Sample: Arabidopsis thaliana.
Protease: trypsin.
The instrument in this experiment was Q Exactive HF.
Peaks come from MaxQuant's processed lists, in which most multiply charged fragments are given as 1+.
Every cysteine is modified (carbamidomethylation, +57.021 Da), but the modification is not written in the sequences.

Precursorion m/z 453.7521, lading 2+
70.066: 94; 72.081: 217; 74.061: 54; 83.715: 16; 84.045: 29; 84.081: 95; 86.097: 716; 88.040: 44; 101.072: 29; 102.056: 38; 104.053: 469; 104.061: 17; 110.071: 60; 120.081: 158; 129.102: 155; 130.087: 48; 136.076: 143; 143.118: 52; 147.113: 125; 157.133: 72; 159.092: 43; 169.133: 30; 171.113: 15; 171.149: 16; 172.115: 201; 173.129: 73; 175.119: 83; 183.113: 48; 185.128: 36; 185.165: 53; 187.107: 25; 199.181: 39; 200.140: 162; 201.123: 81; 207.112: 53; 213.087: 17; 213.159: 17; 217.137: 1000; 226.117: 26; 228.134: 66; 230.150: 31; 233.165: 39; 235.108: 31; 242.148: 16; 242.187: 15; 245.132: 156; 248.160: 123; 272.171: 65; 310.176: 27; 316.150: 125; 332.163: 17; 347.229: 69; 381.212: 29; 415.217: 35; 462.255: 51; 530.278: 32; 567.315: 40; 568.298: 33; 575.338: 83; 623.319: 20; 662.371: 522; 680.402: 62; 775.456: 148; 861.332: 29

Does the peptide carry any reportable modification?
The answer is no.

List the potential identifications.
MLSLDVTK - almost certain, 99%

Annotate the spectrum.
  217.137 a(2)
  86.097 L/I immonium
  662.371 y(6)
  104.053 M immonium
  72.081 V immonium
  245.132 b(2)
  129.102 y(1)-H2O
  775.456 y(7)
  147.113 y(1)
  316.150 SLD internal
  248.160 y(2)
  84.081 K-NH3 immonium
  575.338 y(5)
  201.123 LS internal
  173.129 LS-CO internal
  347.229 y(3)
  74.061 T immonium
  462.255 y(4)
  183.113 LS-H2O internal
  130.087 y(1)-NH3
  88.040 D immonium
  415.217 SLDV internal
  230.150 y(2)-H2O
  332.163 b(3)